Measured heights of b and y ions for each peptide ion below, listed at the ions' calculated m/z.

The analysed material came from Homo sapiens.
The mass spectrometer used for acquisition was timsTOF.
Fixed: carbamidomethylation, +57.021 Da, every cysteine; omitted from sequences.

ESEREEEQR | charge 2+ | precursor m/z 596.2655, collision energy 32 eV
432.22	55	y_3
502.23	22	b_4
561.26	100	y_4
690.31	67	y_5
889.35	59	b_7
1017.41	95	b_8

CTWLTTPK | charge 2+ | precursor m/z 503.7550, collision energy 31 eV
262.09	60	b_2
345.21	49	y_3
446.26	100	y_4
448.16	54	b_3
559.34	46	y_5
745.42	89	y_6
846.47	36	y_7

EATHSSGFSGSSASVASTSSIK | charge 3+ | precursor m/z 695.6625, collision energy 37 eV
347.19	51	y_7++
347.23	5	y_3
434.26	41	y_4
526.23	47	b_5
535.31	37	y_5
613.26	26	b_6
622.34	38	y_6
670.28	33	b_7
693.38	100	y_7
792.45	32	y_8
817.35	51	b_8
879.48	28	y_9
904.38	31	b_9
950.52	15	y_10
961.40	36	b_10
1037.55	41	y_11
1048.43	56	b_11
1135.47	28	b_12

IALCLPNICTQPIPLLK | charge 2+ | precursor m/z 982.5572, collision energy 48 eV
298.21	37	b_3
458.24	54	b_4
470.33	100	y_4
571.33	18	b_5
583.42	41	y_5
680.47	54	y_6
782.42	43	b_7
808.53	97	y_7
909.58	14	y_8
1069.61	12	y_9
1182.69	19	y_10
1393.79	35	y_12
1506.87	43	y_13

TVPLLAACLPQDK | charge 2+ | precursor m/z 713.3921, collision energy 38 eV
487.25	95	y_4
595.38	73	b_6
600.34	100	y_5
760.37	92	y_6
831.40	85	y_7
902.44	55	y_8
1015.52	64	y_9

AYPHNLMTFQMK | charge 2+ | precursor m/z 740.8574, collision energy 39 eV
278.15	37	y_2
406.21	66	y_3
553.28	44	y_4
583.26	59	b_5
654.33	58	y_5
696.35	71	b_6
785.37	63	y_6
827.39	100	b_7
898.45	76	y_7
928.43	65	b_8
1012.50	83	y_8
1075.50	63	b_9
1149.55	36	y_9
1203.56	23	b_10
1246.61	45	y_10

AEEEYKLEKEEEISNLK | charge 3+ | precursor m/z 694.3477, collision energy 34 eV
374.24	50	y_3
461.27	37	y_4
574.36	85	y_5
609.81	49	y_10++
750.33	24	b_6
754.34	48	b_12++
810.89	100	b_13++
811.94	61	y_13++
832.44	62	y_7
876.46	26	y_14++
961.48	40	y_8
1120.55	61	b_9

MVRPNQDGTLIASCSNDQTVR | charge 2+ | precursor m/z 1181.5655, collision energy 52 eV
387.22	89	b_3
503.29	100	y_4
819.40	24	y_7
841.40	48	b_7
1112.55	44	b_10

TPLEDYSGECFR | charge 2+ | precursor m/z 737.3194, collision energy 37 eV
312.19	80	b_3
441.23	51	b_4
482.22	67	y_3
556.26	100	b_5
611.26	58	y_4
668.28	71	y_5
719.32	49	b_6
755.31	40	y_6
806.36	46	b_7
863.38	54	b_8
918.38	75	y_7
992.42	36	b_9
1033.40	74	y_8
1162.45	34	y_9
1275.53	55	y_10
1372.58	32	y_11

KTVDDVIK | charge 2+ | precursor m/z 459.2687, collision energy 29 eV
260.20	52	y_2
329.22	65	b_3
359.27	51	y_3
474.29	30	y_4
559.27	26	b_5
589.32	32	y_5
658.34	70	b_6
688.39	24	y_6
771.42	100	b_7
789.44	30	y_7